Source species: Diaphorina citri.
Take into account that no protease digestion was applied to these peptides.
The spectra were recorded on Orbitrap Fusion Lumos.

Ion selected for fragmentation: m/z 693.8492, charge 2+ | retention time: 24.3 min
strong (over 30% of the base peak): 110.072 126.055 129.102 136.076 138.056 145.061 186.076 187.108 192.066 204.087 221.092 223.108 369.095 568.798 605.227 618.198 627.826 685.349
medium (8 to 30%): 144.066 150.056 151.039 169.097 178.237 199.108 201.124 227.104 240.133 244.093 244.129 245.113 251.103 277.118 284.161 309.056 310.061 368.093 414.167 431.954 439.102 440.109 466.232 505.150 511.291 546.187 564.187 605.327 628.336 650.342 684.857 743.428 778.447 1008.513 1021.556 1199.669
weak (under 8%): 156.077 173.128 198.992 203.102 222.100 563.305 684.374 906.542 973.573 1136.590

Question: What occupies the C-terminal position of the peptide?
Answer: G, glycine.

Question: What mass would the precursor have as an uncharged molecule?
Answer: M = (m/z − 1.00728) × 2 = 1385.684 Da.

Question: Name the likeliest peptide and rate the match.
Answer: SYDDKKKLFEGG
Estimated confidence: secure
Close rivals: none in contention

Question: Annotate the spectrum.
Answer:
ion	m/z
immonium Y	136.076
a2	223.108
y3-H2O	244.093
b2	251.103
y9++	511.291
b9++	563.305
y10++	568.798
b10++	627.826
y6	650.342
precursor-H2O++	684.857
precursor-NH3++	685.349
y7	778.447
y8	906.542
y9	1021.556
y10	1136.590

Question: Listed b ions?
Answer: b2, b9 and b10.

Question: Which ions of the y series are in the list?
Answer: y6, y7, y8, y9 and y10.

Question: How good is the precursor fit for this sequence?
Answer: Calc. m/z 693.8486, error +0.8 ppm.

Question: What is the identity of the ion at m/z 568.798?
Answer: m/z 568.798 is due to y10++, that is, the last 10 residues (DDKKKLFEGG), charge 2+.